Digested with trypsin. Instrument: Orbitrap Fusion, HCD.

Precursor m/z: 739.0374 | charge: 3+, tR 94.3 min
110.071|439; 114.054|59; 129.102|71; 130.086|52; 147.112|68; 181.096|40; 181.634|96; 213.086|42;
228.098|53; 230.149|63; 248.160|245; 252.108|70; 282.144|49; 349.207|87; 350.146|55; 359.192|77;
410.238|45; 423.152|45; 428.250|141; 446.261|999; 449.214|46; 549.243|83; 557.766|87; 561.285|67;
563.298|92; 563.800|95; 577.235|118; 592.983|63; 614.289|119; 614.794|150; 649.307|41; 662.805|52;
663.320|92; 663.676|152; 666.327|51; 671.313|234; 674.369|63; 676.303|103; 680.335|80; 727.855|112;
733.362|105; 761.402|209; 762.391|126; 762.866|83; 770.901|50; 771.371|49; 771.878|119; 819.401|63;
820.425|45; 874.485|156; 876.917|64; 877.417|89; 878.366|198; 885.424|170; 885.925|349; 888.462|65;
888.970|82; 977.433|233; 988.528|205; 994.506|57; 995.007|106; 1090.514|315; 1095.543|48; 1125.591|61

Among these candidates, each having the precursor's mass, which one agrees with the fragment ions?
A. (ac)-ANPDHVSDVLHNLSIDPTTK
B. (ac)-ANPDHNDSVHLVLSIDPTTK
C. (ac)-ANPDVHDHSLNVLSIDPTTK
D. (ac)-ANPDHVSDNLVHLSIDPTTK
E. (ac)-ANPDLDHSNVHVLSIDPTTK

Candidate A. Matched fragment ions of the b and y series: 25 for A, 17 for B, 17 for C, 19 for D and 16 for E.

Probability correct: 0.99
Ion assignments: H immonium = 110.071; b1 = 114.054; y1-H2O = 129.102; y1-NH3 = 130.086; y1 = 147.112; internal-PD = 213.086; b2 = 228.098; y2-H2O = 230.149; y2 = 248.160; internal-HN = 252.108; y3 = 349.207; internal-PDH = 350.146; b4-NH3 = 423.152; y4-H2O = 428.250; y4 = 446.261; internal-PDHV = 449.214; a5 = 549.243; y5 = 561.285; y10^2 = 563.298; y10^2 M+1 = 563.800; b5 = 577.235; b11^2 = 614.289; b11^2 M+1 = 614.794; b12^2 = 671.313; y6 = 674.369; b6 = 676.303; b13^2 = 727.855; parent-NH3^3 = 733.362; y7 = 761.402; b14^2 = 771.371; b15-NH3^2 = 819.401; y8 = 874.485; b16-NH3^2 = 876.917; b16-NH3^2 M+1 = 877.417; b8 = 878.366; b16^2 = 885.424; b16^2 M+1 = 885.925; y16^2 = 888.462; y16^2 M+1 = 888.970; b9 = 977.433; y9 = 988.528; y18^2 = 994.506; y18^2 M+1 = 995.007; b10 = 1090.514; y10 = 1125.591